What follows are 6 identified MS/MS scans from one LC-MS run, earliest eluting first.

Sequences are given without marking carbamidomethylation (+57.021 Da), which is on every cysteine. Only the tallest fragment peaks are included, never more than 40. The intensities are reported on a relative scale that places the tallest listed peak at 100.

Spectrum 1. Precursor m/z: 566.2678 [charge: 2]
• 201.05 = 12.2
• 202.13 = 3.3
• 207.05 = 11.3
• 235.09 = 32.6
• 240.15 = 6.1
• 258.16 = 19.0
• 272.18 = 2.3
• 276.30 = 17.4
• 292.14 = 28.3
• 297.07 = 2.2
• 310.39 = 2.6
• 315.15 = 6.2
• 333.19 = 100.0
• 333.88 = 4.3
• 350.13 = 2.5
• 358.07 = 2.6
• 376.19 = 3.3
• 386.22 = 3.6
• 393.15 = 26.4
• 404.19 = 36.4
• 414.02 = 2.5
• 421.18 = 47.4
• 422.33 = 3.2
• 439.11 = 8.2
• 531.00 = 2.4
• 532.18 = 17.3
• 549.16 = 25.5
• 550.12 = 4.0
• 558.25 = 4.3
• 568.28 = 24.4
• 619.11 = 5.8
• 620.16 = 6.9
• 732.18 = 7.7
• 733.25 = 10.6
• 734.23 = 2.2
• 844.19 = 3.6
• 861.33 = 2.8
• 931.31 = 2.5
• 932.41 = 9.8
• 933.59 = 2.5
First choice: AEAQINENDK
P(correct): 90%
Calculated mass: 1130.5204 Da | Stretches of unproven order: A1-E2, N6-E7, N8-K10
Ion assignments: 201.05 is b2, 732.18 is y6, 619.11 is y5, 376.19 is y3, 358.07 is y3-H2O, 931.31 is y8, 272.18 is b3

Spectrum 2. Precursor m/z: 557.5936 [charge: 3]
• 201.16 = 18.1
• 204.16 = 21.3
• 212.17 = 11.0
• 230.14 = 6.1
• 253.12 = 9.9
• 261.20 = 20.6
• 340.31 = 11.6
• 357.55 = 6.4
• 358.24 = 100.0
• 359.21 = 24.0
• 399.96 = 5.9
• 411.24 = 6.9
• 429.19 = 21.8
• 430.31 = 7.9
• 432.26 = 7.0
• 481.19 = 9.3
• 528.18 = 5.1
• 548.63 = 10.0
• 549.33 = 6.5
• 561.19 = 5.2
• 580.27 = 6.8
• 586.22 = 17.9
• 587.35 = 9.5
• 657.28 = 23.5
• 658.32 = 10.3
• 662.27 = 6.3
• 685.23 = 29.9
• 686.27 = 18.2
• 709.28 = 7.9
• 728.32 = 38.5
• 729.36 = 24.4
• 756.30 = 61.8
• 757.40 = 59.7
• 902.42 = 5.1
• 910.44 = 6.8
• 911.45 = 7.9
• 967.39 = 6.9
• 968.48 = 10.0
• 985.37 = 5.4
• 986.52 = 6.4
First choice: DLDHVEEGNTEWVK
P(correct): 90%
Calculated mass: 1669.7584 Da | Stretches of unproven order: D1-H4, E7-N9, W12-K14
Ion assignments: 201.16 is a2, 481.19 is b4, 709.28 is b6, 432.26 is y3, 580.27 is b5, 662.27 is y5, 561.19 is y4

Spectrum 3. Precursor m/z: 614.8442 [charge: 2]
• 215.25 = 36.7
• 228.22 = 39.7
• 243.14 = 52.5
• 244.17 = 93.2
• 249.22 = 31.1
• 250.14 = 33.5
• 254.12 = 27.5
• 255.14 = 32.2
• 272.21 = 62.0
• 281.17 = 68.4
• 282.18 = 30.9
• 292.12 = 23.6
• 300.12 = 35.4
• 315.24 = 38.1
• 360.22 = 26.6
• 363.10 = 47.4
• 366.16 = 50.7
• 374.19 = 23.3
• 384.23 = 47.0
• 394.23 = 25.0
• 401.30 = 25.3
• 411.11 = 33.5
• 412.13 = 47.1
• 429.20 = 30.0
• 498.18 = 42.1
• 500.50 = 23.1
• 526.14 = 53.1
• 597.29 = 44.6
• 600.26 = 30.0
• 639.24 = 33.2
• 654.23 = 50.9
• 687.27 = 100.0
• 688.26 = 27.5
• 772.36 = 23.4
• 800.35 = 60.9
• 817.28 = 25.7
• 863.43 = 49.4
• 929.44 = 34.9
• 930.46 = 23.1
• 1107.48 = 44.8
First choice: EGLEISTALAPK
P(correct): 99%
Calculated mass: 1227.6711 Da | Stretches of unproven order: E1-L3, T7-L9, P11-K12
Ion assignments: 687.27 is y7, 244.17 is y2, 272.21 is a3, 800.35 is y8, 315.24 is y3, 300.12 is b3, 929.44 is y9, 411.11 is b4-H2O, 600.26 is y6, 429.20 is b4, 688.26 is y7 13C, 930.46 is y9 13C

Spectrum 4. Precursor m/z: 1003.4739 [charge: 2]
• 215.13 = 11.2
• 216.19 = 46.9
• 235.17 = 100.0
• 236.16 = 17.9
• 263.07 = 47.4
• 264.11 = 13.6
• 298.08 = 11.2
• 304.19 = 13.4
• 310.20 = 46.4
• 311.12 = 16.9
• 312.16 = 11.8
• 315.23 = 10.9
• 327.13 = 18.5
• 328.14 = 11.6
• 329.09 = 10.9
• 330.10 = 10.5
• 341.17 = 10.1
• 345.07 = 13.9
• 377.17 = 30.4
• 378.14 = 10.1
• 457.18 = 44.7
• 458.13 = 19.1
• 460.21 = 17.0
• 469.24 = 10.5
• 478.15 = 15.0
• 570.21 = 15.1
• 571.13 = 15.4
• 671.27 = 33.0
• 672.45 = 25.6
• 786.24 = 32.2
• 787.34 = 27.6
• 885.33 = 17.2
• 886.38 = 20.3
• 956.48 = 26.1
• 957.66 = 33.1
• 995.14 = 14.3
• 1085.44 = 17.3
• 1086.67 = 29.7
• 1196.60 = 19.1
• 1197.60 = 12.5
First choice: YVNTEGEQEAVDTLFYK
P(correct): 99%
Calculated mass: 2004.9317 Da | Stretches of unproven order: Y1-V2, E5-Q8, Y16-K17
Ion assignments: 235.17 is a2, 263.07 is b2, 310.20 is y2, 457.18 is y3, 671.27 is y5, 786.24 is y6, 377.17 is b3, 956.48 is y8, 1196.60 is y10-NH3, 1085.44 is y9, 885.33 is y7, 460.21 is b4-H2O, 570.21 is y4, 478.15 is b4, 1197.60 is y10-NH3 13C, 378.14 is b3 13C

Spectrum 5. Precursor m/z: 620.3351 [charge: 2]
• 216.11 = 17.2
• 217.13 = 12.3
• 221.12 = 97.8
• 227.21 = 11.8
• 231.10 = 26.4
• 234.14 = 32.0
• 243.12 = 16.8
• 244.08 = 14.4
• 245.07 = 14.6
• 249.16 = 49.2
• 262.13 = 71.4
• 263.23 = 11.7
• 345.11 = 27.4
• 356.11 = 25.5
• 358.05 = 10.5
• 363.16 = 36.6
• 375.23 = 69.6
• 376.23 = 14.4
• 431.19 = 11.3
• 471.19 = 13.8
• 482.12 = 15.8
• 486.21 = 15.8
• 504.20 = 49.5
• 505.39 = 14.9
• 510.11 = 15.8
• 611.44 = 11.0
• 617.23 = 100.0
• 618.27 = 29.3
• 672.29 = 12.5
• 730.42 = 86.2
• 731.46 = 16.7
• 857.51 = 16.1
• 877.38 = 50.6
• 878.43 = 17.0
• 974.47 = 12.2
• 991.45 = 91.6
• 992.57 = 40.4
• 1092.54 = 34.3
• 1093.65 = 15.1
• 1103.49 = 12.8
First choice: FTNFILEIDK
P(correct): 99%
Calculated mass: 1238.6547 Da | Stretches of unproven order: D9-K10
Ion assignments: 617.23 is y5, 221.12 is a2, 991.45 is y8, 730.42 is y6, 262.13 is y2, 375.23 is y3, 877.38 is y7, 504.20 is y4, 249.16 is b2, 992.57 is y8 13C, 363.16 is b3, 1092.54 is y9, 618.27 is y5 13C, 345.11 is b3-H2O, 231.10 is b2-H2O, 878.43 is y7 13C, 731.46 is y6 13C, 482.12 is a4, 486.21 is y4-H2O, 510.11 is b4, 1093.65 is y9 13C, 505.39 is y4 13C, 245.07 is y2-NH3, 376.23 is y3 13C, 974.47 is y8-NH3, 611.44 is precursor-H2O^2, 358.05 is y3-NH3

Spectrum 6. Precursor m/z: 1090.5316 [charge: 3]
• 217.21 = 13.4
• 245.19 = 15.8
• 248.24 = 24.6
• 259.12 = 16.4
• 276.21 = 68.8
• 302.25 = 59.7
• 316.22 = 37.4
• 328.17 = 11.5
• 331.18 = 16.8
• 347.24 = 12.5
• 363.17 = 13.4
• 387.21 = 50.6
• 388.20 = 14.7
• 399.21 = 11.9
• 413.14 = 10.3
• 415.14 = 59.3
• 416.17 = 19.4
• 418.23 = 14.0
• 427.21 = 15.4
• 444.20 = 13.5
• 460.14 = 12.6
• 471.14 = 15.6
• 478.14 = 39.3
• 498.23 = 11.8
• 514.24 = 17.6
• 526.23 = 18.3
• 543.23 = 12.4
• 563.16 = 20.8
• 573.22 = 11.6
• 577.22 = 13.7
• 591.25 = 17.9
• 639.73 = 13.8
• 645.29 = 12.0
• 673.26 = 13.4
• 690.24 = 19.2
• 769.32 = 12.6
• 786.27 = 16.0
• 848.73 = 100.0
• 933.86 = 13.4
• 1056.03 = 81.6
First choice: FQSDIVVGDAQPFGIPSAYGGPHCGFFAVTK
P(correct): 90%
Calculated mass: 3268.5652 Da | Stretches of unproven order: F1-Q2, V7-F13, G14-I15, P16-C24, G25-F27, T30-K31
Ion assignments: 848.73 is y16^2, 276.21 is b2, 478.14 is b4, 248.24 is y2, 690.24 is b6, 591.25 is b5, 259.12 is b2-NH3, 418.23 is y4, 363.17 is b3, 933.86 is y18^2, 673.26 is b6-NH3, 769.32 is y7, 460.14 is b4-H2O, 347.24 is y3, 573.22 is b5-H2O

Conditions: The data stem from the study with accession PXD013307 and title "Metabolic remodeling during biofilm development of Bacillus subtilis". The sample under study is from Bacillus subtilis subsp. subtilis NCIB 3610 = ATCC 6051 = DSM 10. Experimental condition: strain: NCIB 3610; material: pellicle biofilm cells; time: 28 h. The protein sample was treated with trypsin for digestion. Note that fragmentation was by HCD. Fragments were measured at unit resolution, so match them within 0.5 m/z.